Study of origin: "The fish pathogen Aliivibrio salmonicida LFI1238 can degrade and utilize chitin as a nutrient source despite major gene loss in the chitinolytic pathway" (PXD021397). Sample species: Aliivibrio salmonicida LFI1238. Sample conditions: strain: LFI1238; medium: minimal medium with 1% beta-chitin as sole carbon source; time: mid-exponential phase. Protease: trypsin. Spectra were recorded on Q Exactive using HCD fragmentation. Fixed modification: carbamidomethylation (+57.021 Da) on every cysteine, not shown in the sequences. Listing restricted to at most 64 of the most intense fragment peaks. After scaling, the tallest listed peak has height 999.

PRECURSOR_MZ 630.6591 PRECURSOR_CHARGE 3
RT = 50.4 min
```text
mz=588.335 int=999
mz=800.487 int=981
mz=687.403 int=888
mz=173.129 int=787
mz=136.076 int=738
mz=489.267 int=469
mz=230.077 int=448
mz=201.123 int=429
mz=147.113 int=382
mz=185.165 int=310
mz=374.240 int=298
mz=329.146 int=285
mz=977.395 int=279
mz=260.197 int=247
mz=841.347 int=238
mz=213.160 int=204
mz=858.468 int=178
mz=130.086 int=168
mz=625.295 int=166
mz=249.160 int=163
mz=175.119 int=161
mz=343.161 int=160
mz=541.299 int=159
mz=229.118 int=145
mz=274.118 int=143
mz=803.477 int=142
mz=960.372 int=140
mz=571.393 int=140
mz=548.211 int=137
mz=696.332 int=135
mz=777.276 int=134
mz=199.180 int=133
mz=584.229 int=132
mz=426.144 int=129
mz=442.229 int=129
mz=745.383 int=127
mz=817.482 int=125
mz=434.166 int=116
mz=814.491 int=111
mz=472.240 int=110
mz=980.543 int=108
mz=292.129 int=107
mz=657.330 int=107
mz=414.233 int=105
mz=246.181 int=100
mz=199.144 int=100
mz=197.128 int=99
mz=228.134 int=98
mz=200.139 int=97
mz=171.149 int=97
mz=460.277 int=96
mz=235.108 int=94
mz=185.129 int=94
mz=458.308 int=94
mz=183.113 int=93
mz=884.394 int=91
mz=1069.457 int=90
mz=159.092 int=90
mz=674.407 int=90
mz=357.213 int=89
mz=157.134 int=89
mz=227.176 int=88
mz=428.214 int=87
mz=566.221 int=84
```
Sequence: SLNDNGFNDILVVDNLK
Reliability: 0.99
Elemental formula: C82H132N22O29 | Mass error: +1.3 ppm | Bonds covered: 9 of 16
Assigned peaks:
y1-NH3: 130.086
y1: 147.113
int(VV-CO): 171.149
a2: 173.129
b2-H2O: 183.113
int(LV-CO): 185.165
int(VV): 199.144
int(IL-CO): 199.180
int(LN-CO): 200.139
b2: 201.123
int(LV): 213.160
int(IL): 227.176
int(LN): 228.134
int(DI): 229.118
int(ND): 230.077
y2: 260.197
int(VDN): 329.146
int(LND): 343.161
y3-NH3: 357.213
y3: 374.240
int(VVDN): 428.214
int(DNGF): 434.166
int(VDNL): 442.229
y4-NH3: 472.240
y4: 489.267
b6-NH3: 584.229
y5: 588.335
y6: 687.403
y7: 800.487
b9-NH3: 960.372
b9: 977.395